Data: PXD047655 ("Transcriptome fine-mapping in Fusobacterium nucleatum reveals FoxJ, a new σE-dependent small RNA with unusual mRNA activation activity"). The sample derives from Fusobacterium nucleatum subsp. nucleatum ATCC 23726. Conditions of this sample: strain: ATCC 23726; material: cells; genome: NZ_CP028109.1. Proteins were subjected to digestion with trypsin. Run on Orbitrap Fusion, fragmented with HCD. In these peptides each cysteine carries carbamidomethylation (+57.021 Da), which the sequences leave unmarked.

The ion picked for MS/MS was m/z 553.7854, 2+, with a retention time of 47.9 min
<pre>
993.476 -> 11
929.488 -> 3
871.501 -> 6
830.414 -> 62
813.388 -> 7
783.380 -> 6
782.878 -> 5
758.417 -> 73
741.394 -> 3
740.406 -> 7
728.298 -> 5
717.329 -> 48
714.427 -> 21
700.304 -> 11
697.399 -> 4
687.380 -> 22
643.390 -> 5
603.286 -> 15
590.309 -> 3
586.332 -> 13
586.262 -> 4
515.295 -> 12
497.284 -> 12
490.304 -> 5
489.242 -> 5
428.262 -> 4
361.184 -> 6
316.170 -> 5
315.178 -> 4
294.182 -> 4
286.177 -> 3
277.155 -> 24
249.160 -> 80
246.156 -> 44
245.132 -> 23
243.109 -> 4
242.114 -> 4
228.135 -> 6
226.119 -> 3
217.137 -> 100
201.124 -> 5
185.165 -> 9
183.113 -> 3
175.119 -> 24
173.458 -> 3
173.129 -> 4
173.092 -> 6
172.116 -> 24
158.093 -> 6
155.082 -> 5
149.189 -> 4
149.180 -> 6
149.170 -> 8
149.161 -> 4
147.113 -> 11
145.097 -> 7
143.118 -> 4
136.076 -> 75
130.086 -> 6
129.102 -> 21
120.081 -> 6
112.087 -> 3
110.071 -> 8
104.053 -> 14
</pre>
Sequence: LYLNNQDAR - 0.99
Mods: none
Calculated monoisotopic mass: 1105.5516 Da
Share of listed intensity explained: 46%
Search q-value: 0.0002
Protein's organism: Fusobacterium nucleatum
Measured neutral mass: 1105.556 Da
Order taken from the database: none
Fragment annotation:
<pre>
993.476 -> 11 <y8>
929.488 -> 3 <n/a>
871.501 -> 6 <n/a>
830.414 -> 62 <y7>
813.388 -> 7 <y7-NH3>
783.380 -> 6 <n/a>
782.878 -> 5 <n/a>
758.417 -> 73 <n/a>
741.394 -> 3 <n/a>
740.406 -> 7 <n/a>
728.298 -> 5 <n/a>
717.329 -> 48 <y6>
714.427 -> 21 <n/a>
700.304 -> 11 <y6-NH3>
697.399 -> 4 <n/a>
687.380 -> 22 <n/a>
643.390 -> 5 <n/a>
603.286 -> 15 <y5>
590.309 -> 3 <n/a>
586.332 -> 13 <n/a>
586.262 -> 4 <y5-NH3>
515.295 -> 12 <n/a>
497.284 -> 12 <n/a>
490.304 -> 5 <n/a>
489.242 -> 5 <y4>
428.262 -> 4 <n/a>
361.184 -> 6 <y3>
316.170 -> 5 <n/a>
315.178 -> 4 <n/a>
294.182 -> 4 <n/a>
286.177 -> 3 <n/a>
277.155 -> 24 <b2>
249.160 -> 80 <a2>
246.156 -> 44 <y2>
245.132 -> 23 <n/a>
243.109 -> 4 <internal-NQ>
242.114 -> 4 <n/a>
228.135 -> 6 <internal-LN>
226.119 -> 3 <n/a>
217.137 -> 100 <n/a>
201.124 -> 5 <n/a>
185.165 -> 9 <n/a>
183.113 -> 3 <n/a>
175.119 -> 24 <y1>
173.458 -> 3 <n/a>
173.129 -> 4 <n/a>
173.092 -> 6 <n/a>
172.116 -> 24 <n/a>
158.093 -> 6 <y1-NH3>
155.082 -> 5 <n/a>
149.189 -> 4 <n/a>
149.180 -> 6 <n/a>
149.170 -> 8 <n/a>
149.161 -> 4 <n/a>
147.113 -> 11 <n/a>
145.097 -> 7 <n/a>
143.118 -> 4 <n/a>
136.076 -> 75 <Y immonium>
130.086 -> 6 <n/a>
129.102 -> 21 <n/a>
120.081 -> 6 <n/a>
112.087 -> 3 <R-NH3 immonium>
110.071 -> 8 <n/a>
104.053 -> 14 <n/a>
</pre>